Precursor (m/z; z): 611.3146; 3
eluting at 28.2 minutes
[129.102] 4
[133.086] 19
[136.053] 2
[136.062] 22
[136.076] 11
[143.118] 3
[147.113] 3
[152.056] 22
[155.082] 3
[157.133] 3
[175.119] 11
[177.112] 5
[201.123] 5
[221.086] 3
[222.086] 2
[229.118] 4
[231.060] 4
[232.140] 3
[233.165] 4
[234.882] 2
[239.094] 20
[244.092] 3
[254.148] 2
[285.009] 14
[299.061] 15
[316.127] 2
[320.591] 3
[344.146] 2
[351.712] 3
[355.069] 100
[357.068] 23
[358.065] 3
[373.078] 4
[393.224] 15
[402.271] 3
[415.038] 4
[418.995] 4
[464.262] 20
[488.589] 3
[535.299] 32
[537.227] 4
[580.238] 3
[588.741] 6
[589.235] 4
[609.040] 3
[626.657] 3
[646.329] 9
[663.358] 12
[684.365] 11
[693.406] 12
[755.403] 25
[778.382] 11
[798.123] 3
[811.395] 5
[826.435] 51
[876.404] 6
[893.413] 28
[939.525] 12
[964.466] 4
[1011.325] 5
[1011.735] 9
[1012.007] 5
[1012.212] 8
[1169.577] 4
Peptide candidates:
1) DLDRLAAAIDDQAAFAR | firm
PTMs: none; Theoretical neutral mass: 1830.9224 Da; Precursor mass error: -0.2 ppm; Bond coverage: 12 of 16; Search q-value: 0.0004; Source protein: Cobaltochelatase subunit CobT (CCNA_00708, A0A0H3C7M1); Position in protein: 183-199; Order not shown by the fragments: D1-L2, R4-A6, F15-A16
Labelled peaks:
- 175.12: y1
- 201.12: a2
- 229.12: b2
- 344.15: b3
- 393.22: y3
- 464.26: y4
- 535.30: y5
- 646.33: y6-NH3
- 663.36: y6
- 684.37: b6
- 755.40: b7
- 778.38: y7
- 826.44: b8
- 893.41: y8
- 939.53: b9
- 1169.58: b11

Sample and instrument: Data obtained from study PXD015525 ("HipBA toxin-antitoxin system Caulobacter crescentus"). Sample organism: Caulobacter vibrioides NA1000. Experimental condition: strain: NA1000; material: cells; genotype: wild type; time: exponential phase; medium: PYE; extract: SCX fraction, IMAC phosphopeptide enrichment. For digestion, trypsin was used. Instrument: Q Exactive; fragmentation: HCD.